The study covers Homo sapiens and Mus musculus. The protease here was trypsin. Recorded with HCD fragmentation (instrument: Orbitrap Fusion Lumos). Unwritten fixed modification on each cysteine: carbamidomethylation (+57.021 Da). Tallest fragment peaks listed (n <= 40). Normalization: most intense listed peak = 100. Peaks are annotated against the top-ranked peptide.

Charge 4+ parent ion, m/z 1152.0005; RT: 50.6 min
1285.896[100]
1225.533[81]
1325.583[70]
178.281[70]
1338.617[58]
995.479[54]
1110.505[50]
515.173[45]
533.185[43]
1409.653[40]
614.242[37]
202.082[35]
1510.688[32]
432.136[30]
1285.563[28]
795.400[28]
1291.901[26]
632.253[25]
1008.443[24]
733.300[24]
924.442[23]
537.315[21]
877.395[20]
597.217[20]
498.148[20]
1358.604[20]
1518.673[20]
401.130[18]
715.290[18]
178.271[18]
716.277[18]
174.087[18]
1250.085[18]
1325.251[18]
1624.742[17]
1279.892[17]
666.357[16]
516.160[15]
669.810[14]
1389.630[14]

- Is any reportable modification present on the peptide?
  Yes, record oxidation on M15.

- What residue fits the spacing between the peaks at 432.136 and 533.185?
  That is a gap of 101.049, so it matches threonine (T) (residue mass 101.048).

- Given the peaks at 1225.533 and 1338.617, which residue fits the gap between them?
  A difference of 113.084 is observed; it matches leucine or isoleucine (L/I), residue mass 113.084.

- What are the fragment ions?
  y_4: 537.315
y_5 +E: 666.357
y_6 +E: 795.400
y_7 +E: 924.442
y_8 +A: 995.479
y_9 +D: 1110.505
y_10 +D: 1225.533
y_11 +L: 1338.617
y_11(2+): 669.810
y_12 +A: 1409.653
y_14 +NT: 1624.742
y_15(2+) +E: 877.395
y_17(2+) +FD: 1008.443
y_21(2+): 1250.085
y_32(3+): 1325.251
b_2 +NS: 202.082
b_4 +DD: 432.136
b_5 +T: 533.185
b_6 +V: 632.253
b_7 +T: 733.300
b_5-H2O: 515.173
b_5-NH3: 516.160
b_6-H2O: 614.242
b_7-H2O: 715.290
b_7-NH3: 716.277
a_2: 174.087
y_32(3+)+i: 1325.583

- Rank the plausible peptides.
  {"NSDDTVTWDEYNIQM(+15.99)YDRVIDFDENTALDDAEEESFRK": "fairly high, 90%", "NSDDTVTW(+15.99)DEYNIQMYDRVIDFDENTALDDAEEESFRK": "very low, 10%"}
These differ only in where the modification sits.

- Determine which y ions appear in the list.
  y4, y5, y6, y7, y8, y9, y10, y11, y12, y14, y15, y17, y21 and y32.